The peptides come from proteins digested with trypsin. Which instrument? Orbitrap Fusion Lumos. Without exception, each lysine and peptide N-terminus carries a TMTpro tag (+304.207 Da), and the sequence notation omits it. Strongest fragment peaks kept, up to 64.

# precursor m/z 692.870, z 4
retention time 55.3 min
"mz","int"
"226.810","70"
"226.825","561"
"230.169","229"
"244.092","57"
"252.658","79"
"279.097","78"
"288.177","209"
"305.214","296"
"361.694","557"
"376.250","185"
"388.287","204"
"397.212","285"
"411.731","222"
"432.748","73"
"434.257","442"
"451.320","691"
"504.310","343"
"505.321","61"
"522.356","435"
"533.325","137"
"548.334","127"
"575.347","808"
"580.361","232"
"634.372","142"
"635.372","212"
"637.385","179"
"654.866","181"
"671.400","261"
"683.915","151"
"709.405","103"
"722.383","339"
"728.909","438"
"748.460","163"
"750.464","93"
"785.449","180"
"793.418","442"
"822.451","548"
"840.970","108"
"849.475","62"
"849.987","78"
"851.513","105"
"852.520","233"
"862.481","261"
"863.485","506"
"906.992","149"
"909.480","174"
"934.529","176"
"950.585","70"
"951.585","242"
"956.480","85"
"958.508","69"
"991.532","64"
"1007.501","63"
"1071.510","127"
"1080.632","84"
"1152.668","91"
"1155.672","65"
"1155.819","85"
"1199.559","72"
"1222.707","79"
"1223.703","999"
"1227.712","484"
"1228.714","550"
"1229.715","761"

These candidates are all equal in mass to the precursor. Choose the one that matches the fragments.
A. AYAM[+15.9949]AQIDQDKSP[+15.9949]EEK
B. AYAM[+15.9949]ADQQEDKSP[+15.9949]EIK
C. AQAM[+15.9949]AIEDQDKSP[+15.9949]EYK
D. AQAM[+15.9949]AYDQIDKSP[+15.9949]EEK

D

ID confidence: 0.90
Peak identities: {"b3+": 575.35, "y1+": 451.32, "y4+": 822.45, "b5+": 793.42, "y7++": 728.91, "b2+": 504.31, "b4+": 722.38, "tag ion": 305.21, "y6++": 671.40, "y2+": 580.36, "y4++": 411.73, "b1+": 376.25, "y8++": 785.45, "y5+": 909.48, "y10++": 906.99, "b7+": 1071.51, "y9-NH3++": 840.97, "y3+": 709.41, "b6+": 956.48, "b8+": 1199.56, "y9++": 849.48}